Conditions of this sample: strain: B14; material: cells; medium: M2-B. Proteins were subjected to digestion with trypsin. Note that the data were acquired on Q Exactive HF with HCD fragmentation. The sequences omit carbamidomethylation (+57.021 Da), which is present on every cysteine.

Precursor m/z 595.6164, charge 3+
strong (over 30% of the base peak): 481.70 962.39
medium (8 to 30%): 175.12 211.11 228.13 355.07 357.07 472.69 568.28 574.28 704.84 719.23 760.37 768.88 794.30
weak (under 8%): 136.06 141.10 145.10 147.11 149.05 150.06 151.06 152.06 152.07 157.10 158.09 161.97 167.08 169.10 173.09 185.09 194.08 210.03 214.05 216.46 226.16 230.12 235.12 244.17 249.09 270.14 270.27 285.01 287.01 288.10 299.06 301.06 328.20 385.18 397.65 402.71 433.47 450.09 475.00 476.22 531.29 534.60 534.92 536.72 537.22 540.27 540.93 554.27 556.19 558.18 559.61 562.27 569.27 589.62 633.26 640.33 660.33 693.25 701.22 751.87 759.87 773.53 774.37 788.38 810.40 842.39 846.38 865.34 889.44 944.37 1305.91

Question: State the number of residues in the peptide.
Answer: Residues: 14.

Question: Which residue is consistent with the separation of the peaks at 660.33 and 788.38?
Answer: The distance between the peaks is 128.05, which fits the residue mass of glutamine (Q), 128.06.

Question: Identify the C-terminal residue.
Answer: Arginine, symbol R.

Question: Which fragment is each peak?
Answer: y1 (175.12), y4 (531.29), y5 (660.33), y6 (788.38), y7 (889.44), y9++ (562.27), y10++ (640.33), y11++ (704.84), y12++ (768.88), y13++ (842.39), b2 (249.09), y1-NH3 (158.09), y12-H2O++ (759.87), y12-NH3++ (760.37), y13-CH4SO++ (810.40), b2-CH4SO (185.09), parent-CH4SO+++ (574.28), parent-H2O+++ (589.62)

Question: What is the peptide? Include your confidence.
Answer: TM(+15.99)QERPHTQEQLDR
Certainty: secure
Could also be: none found

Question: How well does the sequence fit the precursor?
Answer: Error +0.1 ppm vs. calculated m/z 595.6163.

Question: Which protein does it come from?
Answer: Uncharacterized protein (PBR_2744, D8DZ31), residues 144 to 157.